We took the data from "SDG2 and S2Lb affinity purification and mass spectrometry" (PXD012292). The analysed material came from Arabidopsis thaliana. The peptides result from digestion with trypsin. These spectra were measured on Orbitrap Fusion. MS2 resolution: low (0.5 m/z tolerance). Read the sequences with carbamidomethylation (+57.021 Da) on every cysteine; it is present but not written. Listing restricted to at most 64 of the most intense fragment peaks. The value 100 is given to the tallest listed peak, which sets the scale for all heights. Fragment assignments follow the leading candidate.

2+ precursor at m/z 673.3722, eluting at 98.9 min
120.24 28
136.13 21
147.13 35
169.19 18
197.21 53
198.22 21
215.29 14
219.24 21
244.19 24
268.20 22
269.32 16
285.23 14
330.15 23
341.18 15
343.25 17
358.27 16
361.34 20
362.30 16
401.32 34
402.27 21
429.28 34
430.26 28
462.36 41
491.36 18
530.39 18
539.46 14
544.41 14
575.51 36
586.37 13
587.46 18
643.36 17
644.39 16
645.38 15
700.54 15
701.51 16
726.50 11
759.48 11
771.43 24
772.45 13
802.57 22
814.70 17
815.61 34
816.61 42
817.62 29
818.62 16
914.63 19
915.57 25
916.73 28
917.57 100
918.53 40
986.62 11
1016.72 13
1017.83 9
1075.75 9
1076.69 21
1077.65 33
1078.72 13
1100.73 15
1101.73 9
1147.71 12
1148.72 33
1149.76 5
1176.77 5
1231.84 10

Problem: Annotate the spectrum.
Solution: y1 +K (147.13), y3 +TI (361.34), y4 +T (462.36), y5 +I (575.51), y7 +QV (802.57), y8 +D (917.57), y9 +V (1016.72), b3 +[-17.0265]-QAF (330.15), b4 +V (429.28), b5 +D (544.41), b7 +QV (771.43), y3-H2O (343.25), a4 (401.32), imm(F) (120.24), b7 M+1 (772.45), y8 M+1 (918.53), y9 M+1 (1017.83)

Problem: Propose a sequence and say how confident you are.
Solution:
- [-17.0265]-QAFVDQVITTIK, probability 0.99

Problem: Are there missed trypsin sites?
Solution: None.

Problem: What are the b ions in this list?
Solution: b3, b4, b5 and b7.